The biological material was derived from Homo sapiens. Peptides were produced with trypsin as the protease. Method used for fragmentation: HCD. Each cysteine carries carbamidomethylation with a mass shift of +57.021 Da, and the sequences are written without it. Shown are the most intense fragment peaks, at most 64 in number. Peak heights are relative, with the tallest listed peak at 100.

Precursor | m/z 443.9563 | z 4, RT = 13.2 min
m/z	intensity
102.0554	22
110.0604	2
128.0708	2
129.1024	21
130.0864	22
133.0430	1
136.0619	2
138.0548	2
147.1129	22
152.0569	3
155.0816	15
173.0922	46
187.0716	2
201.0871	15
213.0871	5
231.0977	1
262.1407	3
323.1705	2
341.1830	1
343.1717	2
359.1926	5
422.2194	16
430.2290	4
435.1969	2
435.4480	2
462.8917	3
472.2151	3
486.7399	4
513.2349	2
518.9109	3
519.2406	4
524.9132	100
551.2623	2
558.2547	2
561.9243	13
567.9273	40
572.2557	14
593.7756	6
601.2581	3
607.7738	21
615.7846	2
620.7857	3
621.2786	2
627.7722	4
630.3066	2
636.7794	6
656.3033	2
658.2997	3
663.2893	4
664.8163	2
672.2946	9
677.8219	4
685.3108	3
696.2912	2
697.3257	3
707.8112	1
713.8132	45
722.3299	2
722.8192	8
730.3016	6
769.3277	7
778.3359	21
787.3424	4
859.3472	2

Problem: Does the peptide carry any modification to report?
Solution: The answer is no.

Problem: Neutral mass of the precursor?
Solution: The neutral mass is 1771.796 Da, from (m/z − 1.00728) × 4.

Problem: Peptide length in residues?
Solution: 16 residues in total.

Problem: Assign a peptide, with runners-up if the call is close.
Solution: AEGEREEEGRAEAPDK
Conf.: 0.99

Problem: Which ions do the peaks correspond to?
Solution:
  102.06 imm. E
  129.10 y1-H2O
  130.09 y1-NH3
  147.11 y1
  173.09 a2
  187.07 internal-EG
  201.09 b2
  213.09 internal-PD
  262.14 y2
  341.18 y3-H2O
  343.17 internal-GER
  359.19 y3
  422.22 y8(2+)
  430.23 y4
  462.89 y12(3+)
  472.22 b13(3+)
  486.74 y9(2+)
  524.91 y14(3+)
  551.26 y10(2+)
  567.93 y15(3+)
  572.26 b10(2+)
  607.77 b11(2+)
  615.78 y11(2+)
  630.31 y6
  663.29 b12-H2O(2+)
  672.29 b6
  707.81 b13(2+)

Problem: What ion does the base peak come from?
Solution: At m/z 524.9132: y14(3+), corresponding to the last 14 residues (GEREEEGRAEAPDK), charge 3+.

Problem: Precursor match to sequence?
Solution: From the calculated m/z, 443.9566, an error of -0.7 ppm follows.